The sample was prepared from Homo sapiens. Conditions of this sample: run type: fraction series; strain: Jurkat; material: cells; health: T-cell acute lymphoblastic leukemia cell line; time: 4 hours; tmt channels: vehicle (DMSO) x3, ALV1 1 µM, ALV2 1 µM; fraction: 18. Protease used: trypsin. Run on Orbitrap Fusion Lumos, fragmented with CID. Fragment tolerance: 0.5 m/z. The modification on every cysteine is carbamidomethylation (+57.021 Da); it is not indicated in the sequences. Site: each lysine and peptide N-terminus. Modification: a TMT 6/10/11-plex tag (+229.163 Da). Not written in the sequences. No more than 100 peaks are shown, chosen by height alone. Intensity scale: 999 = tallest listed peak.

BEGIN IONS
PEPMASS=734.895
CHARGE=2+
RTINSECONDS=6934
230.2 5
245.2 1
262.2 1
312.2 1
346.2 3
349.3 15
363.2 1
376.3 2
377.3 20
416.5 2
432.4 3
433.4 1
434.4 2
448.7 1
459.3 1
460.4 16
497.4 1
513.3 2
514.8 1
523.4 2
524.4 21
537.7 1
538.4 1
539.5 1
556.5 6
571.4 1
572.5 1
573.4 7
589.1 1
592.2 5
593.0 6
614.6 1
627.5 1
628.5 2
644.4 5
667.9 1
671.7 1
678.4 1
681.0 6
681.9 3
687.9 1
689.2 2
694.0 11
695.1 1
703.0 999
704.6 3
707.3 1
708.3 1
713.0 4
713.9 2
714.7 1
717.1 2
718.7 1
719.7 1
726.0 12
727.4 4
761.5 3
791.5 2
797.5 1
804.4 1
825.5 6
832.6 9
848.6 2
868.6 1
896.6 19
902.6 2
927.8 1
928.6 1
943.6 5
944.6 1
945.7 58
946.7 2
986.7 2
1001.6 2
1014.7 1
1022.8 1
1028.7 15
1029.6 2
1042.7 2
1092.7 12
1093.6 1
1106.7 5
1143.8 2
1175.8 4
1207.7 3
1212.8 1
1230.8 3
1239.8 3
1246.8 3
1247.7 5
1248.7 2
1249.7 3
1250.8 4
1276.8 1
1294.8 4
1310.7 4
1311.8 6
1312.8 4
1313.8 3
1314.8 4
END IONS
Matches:
- FM[+15.9949]PGFAPLTSR (prob. 85%)
Molecular formula: C65[13C]4H106N15[15N]O17S
Calculated monoisotopic mass: 1467.7747 Da
Matched intensity: 6%
Bond coverage: 1 of 10
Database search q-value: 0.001
Measured neutral mass: 1467.775 Da
Fragment ions: 945.7 = y9; 524.4 = b2; 946.7 = y9 iso1